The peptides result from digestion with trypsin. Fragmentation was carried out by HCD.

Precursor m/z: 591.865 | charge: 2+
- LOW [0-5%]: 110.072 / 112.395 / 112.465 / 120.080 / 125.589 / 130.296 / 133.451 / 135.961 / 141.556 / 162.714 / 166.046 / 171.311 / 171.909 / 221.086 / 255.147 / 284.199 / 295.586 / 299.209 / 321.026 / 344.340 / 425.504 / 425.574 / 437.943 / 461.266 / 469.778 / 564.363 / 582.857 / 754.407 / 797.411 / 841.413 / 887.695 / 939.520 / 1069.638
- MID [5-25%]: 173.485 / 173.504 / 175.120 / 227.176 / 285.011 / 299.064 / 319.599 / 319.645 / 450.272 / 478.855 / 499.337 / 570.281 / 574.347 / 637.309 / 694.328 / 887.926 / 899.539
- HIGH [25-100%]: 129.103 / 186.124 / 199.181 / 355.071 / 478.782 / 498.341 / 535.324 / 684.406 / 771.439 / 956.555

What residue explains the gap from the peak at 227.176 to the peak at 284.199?
A difference of 57.023 is observed; it matches glycine (G), residue mass 57.021.

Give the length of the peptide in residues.
It has 11 residues.

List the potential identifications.
IIGKSGEPLIR [confident]

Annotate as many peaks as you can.
y7 = 771.44 | y9 = 956.56 | y9^2 = 478.78 | a2 = 199.18 | internal GK = 186.12 | y10^2 = 535.32 | y6 = 684.41 | y4 = 498.34 | b2 = 227.18 | y1 = 175.12 | y8^2 = 450.27 | y8 = 899.54 | internal IGK = 299.21 | y10 = 1069.64 | y9-H2O^2 = 469.78 | precursor-H2O^2 = 582.86 | b3 = 284.20 | y7-NH3 = 754.41

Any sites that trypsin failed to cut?
1 missed, following K4.

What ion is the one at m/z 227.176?
m/z 227.176: b2, the first 2 residues (II), charge 1+.

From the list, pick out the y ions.
y1, y4, y6, y7, y8, y9 and y10.

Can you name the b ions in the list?
b2 and b3.